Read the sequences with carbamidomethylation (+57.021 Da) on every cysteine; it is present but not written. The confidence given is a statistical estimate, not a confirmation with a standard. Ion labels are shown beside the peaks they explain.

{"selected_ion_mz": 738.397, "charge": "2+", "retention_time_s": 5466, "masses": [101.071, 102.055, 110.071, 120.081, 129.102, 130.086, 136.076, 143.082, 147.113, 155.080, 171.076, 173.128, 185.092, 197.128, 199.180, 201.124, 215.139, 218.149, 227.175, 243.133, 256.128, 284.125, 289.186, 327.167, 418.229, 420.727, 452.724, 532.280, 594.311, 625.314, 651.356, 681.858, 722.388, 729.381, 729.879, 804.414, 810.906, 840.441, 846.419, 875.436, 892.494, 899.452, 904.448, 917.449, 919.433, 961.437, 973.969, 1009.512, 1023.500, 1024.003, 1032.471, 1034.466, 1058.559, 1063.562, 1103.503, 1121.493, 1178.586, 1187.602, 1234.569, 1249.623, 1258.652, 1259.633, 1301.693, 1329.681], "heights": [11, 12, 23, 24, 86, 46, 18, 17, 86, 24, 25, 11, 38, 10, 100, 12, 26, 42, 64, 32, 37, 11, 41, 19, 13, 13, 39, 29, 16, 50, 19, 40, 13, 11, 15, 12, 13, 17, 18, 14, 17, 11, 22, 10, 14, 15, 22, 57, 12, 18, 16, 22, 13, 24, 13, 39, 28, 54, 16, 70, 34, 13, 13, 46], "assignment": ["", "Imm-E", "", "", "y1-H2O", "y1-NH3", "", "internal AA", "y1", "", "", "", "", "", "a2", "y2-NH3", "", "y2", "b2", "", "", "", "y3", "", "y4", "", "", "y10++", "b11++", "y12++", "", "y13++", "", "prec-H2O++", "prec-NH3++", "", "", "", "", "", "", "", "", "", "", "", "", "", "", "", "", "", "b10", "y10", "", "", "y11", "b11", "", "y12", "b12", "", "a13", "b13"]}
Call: LLADSTARMVEAAK (99%)
PTMs: none
Intensity explained: 55%
Bonds covered: 8 of 13
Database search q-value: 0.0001
Organism: Homo sapiens
Precursor neutral mass: 1474.779 Da

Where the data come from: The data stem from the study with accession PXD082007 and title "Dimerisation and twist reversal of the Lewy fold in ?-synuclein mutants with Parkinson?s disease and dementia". Organism(s): Homo sapiens. Recorded for this sample: material: brain; extract: sarkosyl-insoluble fraction; method: label-free LC-MS/MS, Q Exactive Plus. The digest was prepared with trypsin. How were the ions fragmented? By HCD.